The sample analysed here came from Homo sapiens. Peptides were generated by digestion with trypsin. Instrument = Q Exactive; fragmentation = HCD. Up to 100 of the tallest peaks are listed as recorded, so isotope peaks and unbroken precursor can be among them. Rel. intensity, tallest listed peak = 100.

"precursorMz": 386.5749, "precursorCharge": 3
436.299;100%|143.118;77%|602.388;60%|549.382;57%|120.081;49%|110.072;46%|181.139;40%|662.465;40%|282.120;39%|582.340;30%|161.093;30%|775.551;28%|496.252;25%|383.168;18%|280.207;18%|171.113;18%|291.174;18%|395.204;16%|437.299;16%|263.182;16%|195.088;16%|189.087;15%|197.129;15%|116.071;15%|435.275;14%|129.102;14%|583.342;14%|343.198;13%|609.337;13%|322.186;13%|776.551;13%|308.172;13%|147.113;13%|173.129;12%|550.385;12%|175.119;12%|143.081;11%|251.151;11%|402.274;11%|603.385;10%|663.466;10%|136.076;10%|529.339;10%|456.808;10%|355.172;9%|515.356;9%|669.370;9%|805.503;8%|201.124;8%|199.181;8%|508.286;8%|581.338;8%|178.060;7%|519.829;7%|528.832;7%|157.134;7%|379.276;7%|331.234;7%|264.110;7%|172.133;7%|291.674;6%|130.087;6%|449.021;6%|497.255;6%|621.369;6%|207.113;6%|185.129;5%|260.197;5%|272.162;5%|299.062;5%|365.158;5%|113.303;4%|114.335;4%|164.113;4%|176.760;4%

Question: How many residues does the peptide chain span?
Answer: Peptide length = 11 residues.

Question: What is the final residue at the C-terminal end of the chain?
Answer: Arginine, symbol R.

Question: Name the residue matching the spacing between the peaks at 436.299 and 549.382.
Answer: Subtraction gives 113.083, which matches the residue mass of leucine or isoleucine (L/I) (113.084).

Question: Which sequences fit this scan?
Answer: TSGHLLLGVVR[Label:13C(6)]
Probability: 0.99
Alternatives: nothing close

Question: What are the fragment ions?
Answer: 110.072 (imm H), 143.118 (internal-LG-CO), 161.093 (a2), 164.113 (y1-NH3), 171.113 (internal-LG), 181.139 (y1), 189.087 (b2), 195.088 (internal-GH), 251.151 (internal-HL), 263.182 (y2-NH3), 264.110 (internal-SGH-H2O), 280.207 (y2), 282.120 (internal-SGH), 308.172 (internal-GHL), 355.172 (a4), 365.158 (b4-H2O), 379.276 (y3), 383.168 (b4), 395.204 (internal-SGHL), 436.299 (y4), 437.299 (y4 iso1), 456.808 (y8++), 496.252 (b5), 497.255 (b5 iso1), 519.829 (y10-H2O++), 528.832 (y10++), 549.382 (y5), 550.385 (y5 iso1), 581.338 (a6), 609.337 (b6), 662.465 (y6), 663.466 (y6 iso1), 775.551 (y7), 776.551 (y7 iso1)

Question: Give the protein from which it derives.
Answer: Double-strand-break repair protein rad21-like protein 1 (RAD21L1, Q9H4I0), residues 55 to 65 (shared; other genes: 1).

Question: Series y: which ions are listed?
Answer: y1, y2, y3, y4, y5, y6, y7, y8 and y10.

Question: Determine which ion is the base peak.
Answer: The identity of the m/z 436.299 peak is y4: the last 4 residues (GVVR), charge 1+.